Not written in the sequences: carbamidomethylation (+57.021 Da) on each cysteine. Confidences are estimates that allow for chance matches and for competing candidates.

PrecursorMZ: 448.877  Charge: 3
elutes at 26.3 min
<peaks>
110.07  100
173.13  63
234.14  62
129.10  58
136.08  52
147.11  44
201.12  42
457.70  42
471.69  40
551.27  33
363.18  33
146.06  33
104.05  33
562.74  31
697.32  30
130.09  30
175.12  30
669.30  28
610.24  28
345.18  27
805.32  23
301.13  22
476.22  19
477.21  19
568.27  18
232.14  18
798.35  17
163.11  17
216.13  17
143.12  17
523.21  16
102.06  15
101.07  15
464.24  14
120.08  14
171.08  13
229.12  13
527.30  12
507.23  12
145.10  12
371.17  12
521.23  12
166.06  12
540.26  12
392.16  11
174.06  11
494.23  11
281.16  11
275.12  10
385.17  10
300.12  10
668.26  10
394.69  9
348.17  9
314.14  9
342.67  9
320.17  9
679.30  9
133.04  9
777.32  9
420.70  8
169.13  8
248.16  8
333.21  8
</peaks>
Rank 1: QVHEIQSCMGR (high, 99%)
Calculated mass: 1343.6074 Da
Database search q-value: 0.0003
Source protein: Golgi SNAP receptor complex member 2 (GOSR2, O14653)
Order not fixed by the main ion series: Q1-E4, I5-Q6
Fragment annotation: 101.07 [a1] | 102.06 [imm E] | 104.05 [imm M] | 110.07 [imm H] | 133.04 [imm C(cam)] | 175.12 [y1] | 232.14 [y2] | 348.17 [b3-17] | 363.18 [y3] | 476.22 [b4-18] | 477.21 [b4-17] | 494.23 [b4] | 523.21 [y4] | 610.24 [y5]

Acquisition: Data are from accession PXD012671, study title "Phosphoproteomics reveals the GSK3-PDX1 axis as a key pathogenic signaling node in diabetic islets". Species listed for the study: Homo sapiens and Mus musculus. Sample conditions: material: pancreatic islets. Enzyme used for proteolysis: trypsin. Instrument and fragmentation method: Q Exactive, HCD.